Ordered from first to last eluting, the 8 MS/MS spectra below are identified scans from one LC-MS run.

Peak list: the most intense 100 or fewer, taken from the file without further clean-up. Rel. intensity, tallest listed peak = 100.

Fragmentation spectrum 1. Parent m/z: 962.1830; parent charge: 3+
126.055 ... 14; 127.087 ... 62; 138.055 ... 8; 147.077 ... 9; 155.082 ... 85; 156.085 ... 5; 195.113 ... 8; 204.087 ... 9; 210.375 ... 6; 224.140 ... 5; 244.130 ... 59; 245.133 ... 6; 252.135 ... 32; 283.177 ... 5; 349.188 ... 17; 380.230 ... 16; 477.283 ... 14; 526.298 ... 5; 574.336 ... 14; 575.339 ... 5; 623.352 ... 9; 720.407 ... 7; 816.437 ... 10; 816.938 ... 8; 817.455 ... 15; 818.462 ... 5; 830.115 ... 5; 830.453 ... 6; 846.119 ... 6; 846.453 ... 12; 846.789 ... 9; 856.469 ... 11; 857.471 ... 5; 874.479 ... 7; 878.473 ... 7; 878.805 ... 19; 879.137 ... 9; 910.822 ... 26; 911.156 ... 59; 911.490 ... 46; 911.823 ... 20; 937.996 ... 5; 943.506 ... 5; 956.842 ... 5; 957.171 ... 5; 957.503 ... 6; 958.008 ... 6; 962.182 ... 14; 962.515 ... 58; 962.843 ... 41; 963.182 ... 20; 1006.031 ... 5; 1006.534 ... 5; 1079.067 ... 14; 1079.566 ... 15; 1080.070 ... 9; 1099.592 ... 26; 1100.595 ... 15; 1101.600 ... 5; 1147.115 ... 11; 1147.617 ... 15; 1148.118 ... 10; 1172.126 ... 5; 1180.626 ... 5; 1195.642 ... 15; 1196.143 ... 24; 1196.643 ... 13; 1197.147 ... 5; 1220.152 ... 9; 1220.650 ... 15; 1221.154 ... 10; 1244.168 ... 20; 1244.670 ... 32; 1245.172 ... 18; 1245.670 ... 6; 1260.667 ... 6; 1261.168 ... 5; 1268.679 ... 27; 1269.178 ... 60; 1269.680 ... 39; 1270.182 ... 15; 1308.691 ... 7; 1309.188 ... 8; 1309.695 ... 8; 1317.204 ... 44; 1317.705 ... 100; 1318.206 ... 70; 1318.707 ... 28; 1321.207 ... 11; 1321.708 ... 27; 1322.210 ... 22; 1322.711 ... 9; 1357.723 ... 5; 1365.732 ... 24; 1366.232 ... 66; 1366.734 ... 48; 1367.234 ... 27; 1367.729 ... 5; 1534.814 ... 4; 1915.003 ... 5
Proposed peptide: GPPPPGQPKNGGQPPPGQPKGPPPPPGQPK
Match confidence: highly likely
Close rivals: GPPPPGQPKNGGQPPPGQPKPGPPPPGQPK [less likely]
These differ by one swap of neighbours.
Peak labels for the leading candidate: 526.298 [y5], 623.352 [y6], 720.407 [y7], 817.455 [y8], 1220.152 [y25++], 1268.679 [y26++], 1317.204 [y27++], 878.473 [y27+++], 1365.732 [y28++], 910.822 [y28+++], 155.082 [b2], 252.135 [b3], 349.188 [b4], 856.469 [b9], 1308.691 [y27-NH3++], 127.087 [a2], 224.140 [a3], 962.182 [precursor+++], 283.177 [int PKG], 380.230 [int PKGP], 477.283 [int PKGPP], 574.336 [int PKGPPP], 156.085 [b2 isotope], 575.339 [int PKGPPP isotope], 818.462 [y8 isotope], 857.471 [b9 isotope], 878.805 [y27+++ isotope], 879.137 [y27+++ 2nd isotope], 911.156 [y28+++ isotope], 911.490 [y28+++ 2nd isotope], 911.823 [y28+++ 3rd isotope], 1220.650 [y25++ isotope], 1221.154 [y25++ 2nd isotope], 1269.178 [y26++ isotope], 1269.680 [y26++ 2nd isotope], 1270.182 [y26++ 3rd isotope], 1309.188 [y27-NH3++ isotope], 1309.695 [y27-NH3++ 2nd isotope], 1317.705 [y27++ isotope], 1318.206 [y27++ 2nd isotope], 1318.707 [y27++ 3rd isotope], 1366.232 [y28++ isotope], 1366.734 [y28++ 2nd isotope], 1367.234 [y28++ 3rd isotope]

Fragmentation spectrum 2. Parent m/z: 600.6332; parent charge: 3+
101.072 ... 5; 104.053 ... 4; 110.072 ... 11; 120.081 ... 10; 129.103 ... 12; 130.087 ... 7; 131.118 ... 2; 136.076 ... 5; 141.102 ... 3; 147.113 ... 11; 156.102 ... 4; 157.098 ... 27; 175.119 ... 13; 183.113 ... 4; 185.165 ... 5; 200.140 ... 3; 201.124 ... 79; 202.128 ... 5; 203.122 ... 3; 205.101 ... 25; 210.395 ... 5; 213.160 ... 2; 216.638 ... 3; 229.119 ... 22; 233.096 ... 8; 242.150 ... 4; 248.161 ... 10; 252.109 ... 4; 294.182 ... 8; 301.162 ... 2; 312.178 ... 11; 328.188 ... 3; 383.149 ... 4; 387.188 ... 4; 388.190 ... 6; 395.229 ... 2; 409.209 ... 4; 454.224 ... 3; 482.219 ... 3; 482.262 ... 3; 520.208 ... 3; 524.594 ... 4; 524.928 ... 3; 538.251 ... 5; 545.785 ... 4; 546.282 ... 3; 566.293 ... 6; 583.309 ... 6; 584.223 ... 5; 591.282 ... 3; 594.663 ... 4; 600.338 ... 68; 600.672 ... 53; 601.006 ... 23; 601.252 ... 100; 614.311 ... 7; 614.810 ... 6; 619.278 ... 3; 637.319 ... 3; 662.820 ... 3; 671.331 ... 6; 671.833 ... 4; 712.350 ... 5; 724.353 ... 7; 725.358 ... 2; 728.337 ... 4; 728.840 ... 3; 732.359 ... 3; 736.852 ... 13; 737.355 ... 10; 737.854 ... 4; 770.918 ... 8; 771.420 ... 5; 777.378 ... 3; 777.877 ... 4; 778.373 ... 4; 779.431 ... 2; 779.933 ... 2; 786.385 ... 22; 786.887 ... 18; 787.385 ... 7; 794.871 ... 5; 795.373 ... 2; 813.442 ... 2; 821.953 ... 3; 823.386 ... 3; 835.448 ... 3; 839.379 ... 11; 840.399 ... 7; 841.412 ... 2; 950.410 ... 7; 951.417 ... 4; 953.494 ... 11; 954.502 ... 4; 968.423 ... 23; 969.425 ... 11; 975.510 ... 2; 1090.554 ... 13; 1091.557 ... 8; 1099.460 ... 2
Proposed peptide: DIVMNHHLQETSFTK
Match confidence: almost certain
Close rivals: none close
Peak labels: 147.113 [y1], 248.161 [y2], 395.229 [y3], 482.262 [y4], 583.309 [y5], 712.350 [y6], 953.494 [y8], 1090.554 [y9], 545.785 [y9++], 614.311 [y10++], 671.331 [y11++], 736.852 [y12++], 786.385 [y13++], 524.594 [y13+++], 229.119 [b2], 328.188 [b3], 129.103 [y1-H2O], 130.087 [y1-NH3], 823.386 [y7-NH3], 662.820 [y11-NH3++], 728.337 [y12-NH3++], 777.378 [y13-H2O++], 777.877 [y13-NH3++], 201.124 [a2], 185.165 [int IV-CO], 213.160 [int IV], 242.150 [int LQ], 252.109 [int NH], 383.149 [int MNH], 482.219 [int VMNH], 520.208 [int MNHH], 101.072 [imm. Q], 104.053 [imm. M], 110.072 [imm. H], 120.081 [imm. F], 202.128 [a2 isotope], 524.928 [y13+++ isotope], 546.282 [y9++ isotope], 614.810 [y10++ isotope], 671.833 [y11++ isotope], 728.840 [y12-NH3++ isotope], 737.355 [y12++ isotope], 737.854 [y12++ 2nd isotope], 778.373 [y13-NH3++ isotope], 786.887 [y13++ isotope], 787.385 [y13++ 2nd isotope], 954.502 [y8 isotope], 1091.557 [y9 isotope]

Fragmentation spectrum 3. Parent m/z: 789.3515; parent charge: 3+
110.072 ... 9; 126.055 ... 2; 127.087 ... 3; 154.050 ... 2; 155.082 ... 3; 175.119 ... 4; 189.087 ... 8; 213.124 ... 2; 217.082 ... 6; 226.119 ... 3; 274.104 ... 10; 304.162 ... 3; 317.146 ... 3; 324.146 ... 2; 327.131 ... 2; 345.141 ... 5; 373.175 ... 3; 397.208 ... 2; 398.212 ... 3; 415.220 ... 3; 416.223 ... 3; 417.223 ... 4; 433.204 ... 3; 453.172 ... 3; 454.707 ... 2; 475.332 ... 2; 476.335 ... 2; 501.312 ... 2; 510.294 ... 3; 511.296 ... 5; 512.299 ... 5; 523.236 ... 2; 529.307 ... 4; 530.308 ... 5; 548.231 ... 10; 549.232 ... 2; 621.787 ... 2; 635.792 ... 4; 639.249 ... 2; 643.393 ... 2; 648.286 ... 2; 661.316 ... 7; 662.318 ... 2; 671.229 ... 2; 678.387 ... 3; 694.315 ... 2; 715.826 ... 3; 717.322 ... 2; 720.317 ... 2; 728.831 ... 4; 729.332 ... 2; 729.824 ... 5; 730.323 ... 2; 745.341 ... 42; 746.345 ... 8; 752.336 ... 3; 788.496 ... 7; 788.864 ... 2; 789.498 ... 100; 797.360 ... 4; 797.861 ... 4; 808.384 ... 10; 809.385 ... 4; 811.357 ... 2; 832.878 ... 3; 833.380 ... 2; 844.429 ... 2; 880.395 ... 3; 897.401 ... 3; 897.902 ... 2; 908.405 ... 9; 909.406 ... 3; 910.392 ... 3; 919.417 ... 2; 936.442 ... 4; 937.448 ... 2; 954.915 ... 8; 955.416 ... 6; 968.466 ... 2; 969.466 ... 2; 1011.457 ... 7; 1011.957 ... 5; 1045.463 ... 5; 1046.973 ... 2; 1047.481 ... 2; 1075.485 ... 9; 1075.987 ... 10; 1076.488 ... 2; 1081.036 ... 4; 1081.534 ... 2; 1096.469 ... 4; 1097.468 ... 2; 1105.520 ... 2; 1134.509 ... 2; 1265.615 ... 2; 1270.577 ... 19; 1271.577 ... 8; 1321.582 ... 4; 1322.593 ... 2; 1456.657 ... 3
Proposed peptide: SEGALDEAHWPQHYPAC[Carbamidomethyl]GGQR
Match confidence: almost certain
Close rivals: none close
Peak labels: 175.119 [y1], 417.223 [y4], 648.286 [y6], 745.341 [y7], 373.175 [y7++], 908.405 [y8], 454.707 [y8++], 1045.463 [y9], 523.236 [y9++], 1270.577 [y11], 635.792 [y11++], 1456.657 [y12], 728.831 [y12++], 797.360 [y13++], 832.878 [y14++], 897.401 [y15++], 954.915 [y16++], 1011.457 [y17++], 1046.973 [y18++], 1075.485 [y19++], 717.322 [y19+++], 217.082 [b2], 274.104 [b3], 345.141 [b4], 910.392 [b9], 1096.469 [b10], 1321.582 [b12], 729.824 [b13++], 811.357 [b14++], 720.317 [y12-NH3++], 327.131 [b4-H2O], 189.087 [a2], 317.146 [a4], 226.119 [int PQ], 324.146 [int HW], 453.172 [int DEAH], 110.072 [imm. H], 729.332 [y12++ isotope], 730.323 [b13++ isotope], 746.345 [y7 isotope], 797.861 [y13++ isotope], 833.380 [y14++ isotope], 897.902 [y15++ isotope], 909.406 [y8 isotope], 955.416 [y16++ isotope], 1011.957 [y17++ isotope], 1047.481 [y18++ isotope], 1075.987 [y19++ isotope], 1076.488 [y19++ 2nd isotope], 1097.468 [b10 isotope], 1271.577 [y11 isotope], 1322.593 [b12 isotope]

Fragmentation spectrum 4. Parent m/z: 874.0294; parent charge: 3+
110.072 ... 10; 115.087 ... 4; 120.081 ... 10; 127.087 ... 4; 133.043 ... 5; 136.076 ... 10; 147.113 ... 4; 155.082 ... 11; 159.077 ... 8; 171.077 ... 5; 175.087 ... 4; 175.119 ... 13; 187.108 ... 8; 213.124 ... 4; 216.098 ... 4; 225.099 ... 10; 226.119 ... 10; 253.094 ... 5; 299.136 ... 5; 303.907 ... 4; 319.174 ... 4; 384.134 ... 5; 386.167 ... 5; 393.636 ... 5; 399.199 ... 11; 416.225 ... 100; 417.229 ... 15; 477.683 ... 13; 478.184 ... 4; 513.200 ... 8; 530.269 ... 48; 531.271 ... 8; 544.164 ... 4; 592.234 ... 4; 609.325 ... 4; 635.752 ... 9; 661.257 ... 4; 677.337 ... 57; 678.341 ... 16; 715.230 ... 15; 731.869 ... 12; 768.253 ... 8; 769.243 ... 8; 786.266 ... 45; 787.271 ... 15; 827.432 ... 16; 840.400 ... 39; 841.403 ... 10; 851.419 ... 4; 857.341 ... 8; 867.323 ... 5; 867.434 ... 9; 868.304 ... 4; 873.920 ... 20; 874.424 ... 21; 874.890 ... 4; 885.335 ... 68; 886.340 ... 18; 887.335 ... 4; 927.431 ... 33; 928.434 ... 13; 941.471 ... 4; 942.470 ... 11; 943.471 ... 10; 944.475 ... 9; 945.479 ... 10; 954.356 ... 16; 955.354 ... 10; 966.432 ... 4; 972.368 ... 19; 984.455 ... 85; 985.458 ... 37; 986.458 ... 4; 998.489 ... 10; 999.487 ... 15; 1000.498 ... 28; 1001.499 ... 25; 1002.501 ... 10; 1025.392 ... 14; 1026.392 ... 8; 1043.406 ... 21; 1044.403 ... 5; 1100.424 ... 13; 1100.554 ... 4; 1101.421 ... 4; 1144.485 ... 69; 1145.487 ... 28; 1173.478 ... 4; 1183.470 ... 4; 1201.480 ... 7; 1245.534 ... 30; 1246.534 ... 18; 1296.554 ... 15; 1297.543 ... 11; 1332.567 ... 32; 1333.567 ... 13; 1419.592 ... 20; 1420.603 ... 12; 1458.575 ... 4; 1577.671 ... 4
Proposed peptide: N[Deamidated]HMC[Carbamidomethyl]GNAVSAGTSSTC[Carbamidomethyl]GSYFNPGSR
Match confidence: almost certain
Close rivals: none close
Peak labels: 175.119 [y1], 319.174 [y3], 416.225 [y4], 530.269 [y5], 677.337 [y6], 840.400 [y7], 927.431 [y8], 984.455 [y9], 1144.485 [y10], 1245.534 [y11], 1332.567 [y12], 1419.592 [y13], 1577.671 [y15], 253.094 [b2], 384.134 [b3], 544.164 [b4], 715.230 [b6], 786.266 [b7], 393.636 [b7++], 885.335 [b8], 972.368 [b9], 1043.406 [b10], 1100.424 [b11], 1201.480 [b12], 399.199 [y4-NH3], 768.253 [b7-H2O], 769.243 [b7-NH3], 867.323 [b8-H2O], 868.304 [b8-NH3], 954.356 [b9-H2O], 477.683 [b9-H2O++], 1025.392 [b10-H2O], 513.200 [b10-H2O++], 1183.470 [b12-H2O], 592.234 [b12-H2O++], 635.752 [b13-H2O++], 1458.575 [b15-H2O], 225.099 [a2], 857.341 [a8], 1173.478 [a12], 127.087 [int PG-CO], 155.082 [int PG], 159.077 [int SA], 187.108 [int VS], 216.098 [int SAG], 110.072 [imm. H], 120.081 [imm. F], 133.043 [imm. C(cam)], 136.076 [imm. Y], 417.229 [y4 isotope], 478.184 [b9-H2O++ isotope], 531.271 [y5 isotope], 678.341 [y6 isotope], 787.271 [b7 isotope], 841.403 [y7 isotope], 886.340 [b8 isotope], 928.434 [y8 isotope], 955.354 [b9-H2O isotope], 985.458 [y9 isotope], 986.458 [y9 2nd isotope], 1026.392 [b10-H2O isotope], 1044.403 [b10 isotope], 1101.421 [b11 isotope], 1145.487 [y10 isotope], 1246.534 [y11 isotope], 1333.567 [y12 isotope], 1420.603 [y13 isotope]

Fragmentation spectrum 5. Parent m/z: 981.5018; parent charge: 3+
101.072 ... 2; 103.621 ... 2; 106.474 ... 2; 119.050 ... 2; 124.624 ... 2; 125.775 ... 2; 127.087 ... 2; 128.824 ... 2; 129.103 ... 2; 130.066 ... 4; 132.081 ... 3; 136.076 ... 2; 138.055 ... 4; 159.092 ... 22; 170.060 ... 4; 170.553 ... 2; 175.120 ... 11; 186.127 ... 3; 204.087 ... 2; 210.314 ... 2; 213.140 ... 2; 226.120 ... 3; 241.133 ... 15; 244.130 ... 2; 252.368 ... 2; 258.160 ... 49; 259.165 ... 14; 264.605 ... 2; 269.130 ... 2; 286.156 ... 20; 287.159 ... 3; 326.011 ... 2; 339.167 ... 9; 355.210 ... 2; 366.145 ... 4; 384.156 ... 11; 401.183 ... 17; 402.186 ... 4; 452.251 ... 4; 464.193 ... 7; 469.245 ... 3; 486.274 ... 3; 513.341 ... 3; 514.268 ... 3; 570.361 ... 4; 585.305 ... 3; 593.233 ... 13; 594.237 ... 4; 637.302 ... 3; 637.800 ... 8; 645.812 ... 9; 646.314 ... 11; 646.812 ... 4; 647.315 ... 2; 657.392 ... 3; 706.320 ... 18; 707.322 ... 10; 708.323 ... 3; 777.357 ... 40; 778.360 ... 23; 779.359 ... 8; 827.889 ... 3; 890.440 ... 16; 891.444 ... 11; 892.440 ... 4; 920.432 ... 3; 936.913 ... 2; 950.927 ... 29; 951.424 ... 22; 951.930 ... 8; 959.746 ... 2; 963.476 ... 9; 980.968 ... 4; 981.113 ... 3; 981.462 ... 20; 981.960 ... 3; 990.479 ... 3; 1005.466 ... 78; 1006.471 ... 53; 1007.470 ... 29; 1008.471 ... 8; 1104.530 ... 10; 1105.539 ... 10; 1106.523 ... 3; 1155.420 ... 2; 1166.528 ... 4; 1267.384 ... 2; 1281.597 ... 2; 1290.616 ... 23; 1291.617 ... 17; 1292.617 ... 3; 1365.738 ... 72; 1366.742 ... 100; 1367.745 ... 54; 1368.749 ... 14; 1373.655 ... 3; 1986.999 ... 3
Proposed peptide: [Acetyl]-QGRTSIVHLFEWRWVDIALEC[Carbamidomethyl]ER
Match confidence: highly likely
Close rivals: none close
Peak labels: 175.120 [y1], 464.193 [y3], 593.233 [y4], 706.320 [y5], 777.357 [y6], 890.440 [y7], 1005.466 [y8], 1104.530 [y9], 1290.616 [y10], 645.812 [y10++], 637.302 [y10-NH3++], 401.183 [int WVD], 514.268 [int WVDI], 101.072 [imm. Q], 159.092 [imm. W], 402.186 [int WVD isotope], 594.237 [y4 isotope], 646.314 [y10++ isotope], 646.812 [y10++ 2nd isotope], 647.315 [y10++ 3rd isotope], 707.322 [y5 isotope], 708.323 [y5 2nd isotope], 778.360 [y6 isotope], 779.359 [y6 2nd isotope], 891.444 [y7 isotope], 892.440 [y7 2nd isotope], 1006.471 [y8 isotope], 1007.470 [y8 2nd isotope], 1008.471 [y8 3rd isotope], 1105.539 [y9 isotope], 1291.617 [y10 isotope], 1292.617 [y10 2nd isotope]

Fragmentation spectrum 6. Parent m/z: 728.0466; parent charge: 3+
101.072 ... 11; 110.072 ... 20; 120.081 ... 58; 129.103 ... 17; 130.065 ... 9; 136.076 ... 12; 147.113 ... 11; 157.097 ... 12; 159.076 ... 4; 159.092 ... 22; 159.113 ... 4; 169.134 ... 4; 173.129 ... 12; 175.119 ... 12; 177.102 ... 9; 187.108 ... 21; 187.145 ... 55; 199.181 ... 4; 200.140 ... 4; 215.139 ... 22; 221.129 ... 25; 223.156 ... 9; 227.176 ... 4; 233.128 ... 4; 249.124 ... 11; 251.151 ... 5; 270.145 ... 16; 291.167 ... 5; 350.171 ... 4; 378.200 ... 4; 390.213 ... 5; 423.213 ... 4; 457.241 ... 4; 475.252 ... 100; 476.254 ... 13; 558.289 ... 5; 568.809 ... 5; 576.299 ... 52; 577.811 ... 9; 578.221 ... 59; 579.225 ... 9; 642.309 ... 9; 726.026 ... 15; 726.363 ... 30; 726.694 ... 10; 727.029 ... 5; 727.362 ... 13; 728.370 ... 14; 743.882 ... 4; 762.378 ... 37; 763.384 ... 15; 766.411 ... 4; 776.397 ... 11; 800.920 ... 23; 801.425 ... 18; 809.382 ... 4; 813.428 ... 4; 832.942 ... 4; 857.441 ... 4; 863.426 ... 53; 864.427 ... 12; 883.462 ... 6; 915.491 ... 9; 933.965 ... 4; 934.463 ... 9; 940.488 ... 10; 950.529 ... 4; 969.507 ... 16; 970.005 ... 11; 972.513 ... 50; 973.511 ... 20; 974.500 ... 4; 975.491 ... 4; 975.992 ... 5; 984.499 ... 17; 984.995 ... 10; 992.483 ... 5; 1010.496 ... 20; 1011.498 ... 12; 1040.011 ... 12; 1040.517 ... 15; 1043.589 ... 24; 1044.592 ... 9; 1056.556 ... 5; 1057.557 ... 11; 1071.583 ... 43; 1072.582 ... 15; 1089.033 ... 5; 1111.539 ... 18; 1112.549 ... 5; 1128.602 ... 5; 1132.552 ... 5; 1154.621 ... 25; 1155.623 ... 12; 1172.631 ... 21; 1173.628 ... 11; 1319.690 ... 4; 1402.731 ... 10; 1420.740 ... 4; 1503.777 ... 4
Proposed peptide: TLTGLRDASGVTFTWTPSSGK
Match confidence: almost certain
Close rivals: none close
Peak labels: 147.113 [y1], 291.167 [y3], 378.200 [y4], 475.252 [y5], 576.299 [y6], 762.378 [y7], 863.426 [y8], 1010.496 [y9], 1111.539 [y10], 933.965 [y18++], 984.499 [y19++], 215.139 [b2], 915.491 [b9], 972.513 [b10], 1071.583 [b11], 1172.631 [b12], 1319.690 [b13], 1420.740 [b14], 129.103 [y1-H2O], 187.108 [y2-NH3], 457.241 [y5-H2O], 558.289 [y6-H2O], 423.213 [y8-H2O++], 992.483 [y9-H2O], 975.491 [y19-H2O++], 1154.621 [b12-H2O], 577.811 [b12-H2O++], 1402.731 [b14-H2O], 187.145 [a2], 1043.589 [a11], 157.097 [int GV], 159.076 [int TG], 221.129 [int TF-CO], 249.124 [int TF], 350.171 [int TFT], 120.081 [imm. F], 159.092 [imm. W], 476.254 [y5 isotope], 763.384 [y7 isotope], 864.427 [y8 isotope], 934.463 [y18++ isotope], 973.511 [b10 isotope], 975.992 [y19-H2O++ isotope], 984.995 [y19++ isotope], 1011.498 [y9 isotope], 1044.592 [a11 isotope], 1072.582 [b11 isotope], 1112.549 [y10 isotope], 1155.623 [b12-H2O isotope], 1173.628 [b12 isotope]

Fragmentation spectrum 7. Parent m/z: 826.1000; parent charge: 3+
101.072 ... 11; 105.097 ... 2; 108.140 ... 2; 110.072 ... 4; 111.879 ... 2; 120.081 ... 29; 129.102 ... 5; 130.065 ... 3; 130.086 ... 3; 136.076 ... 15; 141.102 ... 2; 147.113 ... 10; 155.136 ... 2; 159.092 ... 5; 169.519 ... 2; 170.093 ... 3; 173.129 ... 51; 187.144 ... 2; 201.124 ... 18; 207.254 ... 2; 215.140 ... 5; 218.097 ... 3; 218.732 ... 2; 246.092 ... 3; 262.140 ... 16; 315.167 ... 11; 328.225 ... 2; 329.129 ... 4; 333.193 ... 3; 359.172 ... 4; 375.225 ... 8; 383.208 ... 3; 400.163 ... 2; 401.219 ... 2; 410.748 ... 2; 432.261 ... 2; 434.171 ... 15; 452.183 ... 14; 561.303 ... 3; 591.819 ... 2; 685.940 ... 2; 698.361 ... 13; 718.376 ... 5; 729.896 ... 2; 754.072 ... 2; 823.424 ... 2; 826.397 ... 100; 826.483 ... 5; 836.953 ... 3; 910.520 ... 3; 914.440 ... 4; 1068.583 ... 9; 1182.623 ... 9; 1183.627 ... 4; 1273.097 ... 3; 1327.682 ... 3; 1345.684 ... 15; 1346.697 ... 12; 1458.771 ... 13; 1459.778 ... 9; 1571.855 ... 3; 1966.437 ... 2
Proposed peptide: TVNMTAWTIIYNGTLVHEVWK
Match confidence: almost certain
Close rivals: none close
Peak labels: 147.113 [y1], 333.193 [y2], 432.261 [y3], 561.303 [y4], 698.361 [y5], 910.520 [y7], 1068.583 [y9], 1182.623 [y10], 591.819 [y10++], 1345.684 [y11], 1458.771 [y12], 729.896 [y12++], 1571.855 [y13], 836.953 [y14++], 201.124 [b2], 315.167 [b3], 129.102 [y1-H2O], 130.086 [y1-NH3], 1327.682 [y11-H2O], 173.129 [a2], 187.144 [int TI-CO], 215.140 [int TI], 218.097 [int NM-CO], 246.092 [int NM], 328.225 [int TII], 359.172 [int TAW], 383.208 [int WTI-H2O], 401.219 [int WTI], 110.072 [imm. H], 136.076 [imm. Y], 159.092 [imm. W], 1183.627 [y10 isotope], 1346.697 [y11 isotope], 1459.778 [y12 isotope]

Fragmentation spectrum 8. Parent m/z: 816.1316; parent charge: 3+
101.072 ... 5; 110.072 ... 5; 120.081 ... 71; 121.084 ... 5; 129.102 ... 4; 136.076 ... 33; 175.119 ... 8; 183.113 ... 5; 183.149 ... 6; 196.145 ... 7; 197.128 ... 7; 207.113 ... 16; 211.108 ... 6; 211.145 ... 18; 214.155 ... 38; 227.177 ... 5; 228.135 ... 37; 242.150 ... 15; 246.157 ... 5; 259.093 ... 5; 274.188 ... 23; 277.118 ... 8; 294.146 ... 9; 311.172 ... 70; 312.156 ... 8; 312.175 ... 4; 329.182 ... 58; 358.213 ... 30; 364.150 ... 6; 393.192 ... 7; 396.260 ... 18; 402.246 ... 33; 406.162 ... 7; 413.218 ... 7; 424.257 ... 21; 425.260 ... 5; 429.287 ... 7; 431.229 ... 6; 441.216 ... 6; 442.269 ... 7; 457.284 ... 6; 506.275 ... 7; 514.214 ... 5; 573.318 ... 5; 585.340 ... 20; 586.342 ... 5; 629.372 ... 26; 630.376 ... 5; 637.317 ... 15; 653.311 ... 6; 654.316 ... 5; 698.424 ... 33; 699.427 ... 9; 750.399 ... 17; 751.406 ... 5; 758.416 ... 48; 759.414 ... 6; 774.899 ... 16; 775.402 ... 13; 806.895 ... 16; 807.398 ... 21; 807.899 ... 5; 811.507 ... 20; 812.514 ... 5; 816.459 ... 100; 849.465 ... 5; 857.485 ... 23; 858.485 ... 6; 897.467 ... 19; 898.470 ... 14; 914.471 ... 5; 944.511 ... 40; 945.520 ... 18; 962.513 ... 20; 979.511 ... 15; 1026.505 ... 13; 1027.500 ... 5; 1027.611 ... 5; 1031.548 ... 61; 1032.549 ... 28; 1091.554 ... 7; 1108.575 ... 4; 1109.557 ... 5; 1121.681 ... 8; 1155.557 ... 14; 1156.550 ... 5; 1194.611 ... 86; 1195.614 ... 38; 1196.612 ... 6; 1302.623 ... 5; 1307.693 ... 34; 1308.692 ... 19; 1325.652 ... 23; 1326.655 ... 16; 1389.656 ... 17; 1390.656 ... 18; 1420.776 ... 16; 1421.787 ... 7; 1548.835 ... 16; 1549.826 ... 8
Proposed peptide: LNTIPLFVQLLYSSVENIQRV
Match confidence: almost certain
Close rivals: none close
Peak labels: 274.188 [y2], 402.246 [y3], 629.372 [y5], 758.416 [y6], 857.485 [y7], 944.511 [y8], 1031.548 [y9], 1194.611 [y10], 1307.693 [y11], 1420.776 [y12], 1548.835 [y13], 228.135 [b2], 329.182 [b3], 442.269 [b4], 211.108 [b2-NH3], 311.172 [b3-H2O], 312.156 [b3-NH3], 424.257 [b4-H2O], 1121.681 [b10-H2O], 183.149 [int IP-CO], 211.145 [int IP], 214.155 [int QL-CO], 227.177 [int LL], 242.150 [int QL], 358.213 [int PLF], 457.284 [int PLFV], 585.340 [int PLFVQ], 698.424 [int PLFVQL], 101.072 [imm. Q], 120.081 [imm. F], 136.076 [imm. Y], 121.084 [imm. F isotope], 312.175 [b3-H2O isotope], 425.260 [b4-H2O isotope], 586.342 [int PLFVQ isotope], 630.376 [y5 isotope], 699.427 [int PLFVQL isotope], 759.414 [y6 isotope], 858.485 [y7 isotope], 945.520 [y8 isotope], 1032.549 [y9 isotope], 1195.614 [y10 isotope], 1196.612 [y10 2nd isotope], 1308.692 [y11 isotope], 1421.787 [y12 isotope], 1549.826 [y13 isotope]

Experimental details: The biological source of the sample is Homo sapiens. Experimental condition: material: stimulated saliva; extract: LysC and trypsin digest; method: nano-LC C18 reversed phase, Q Exactive HF, top12 DDA HCD. The technique used to fragment the peptides was HCD.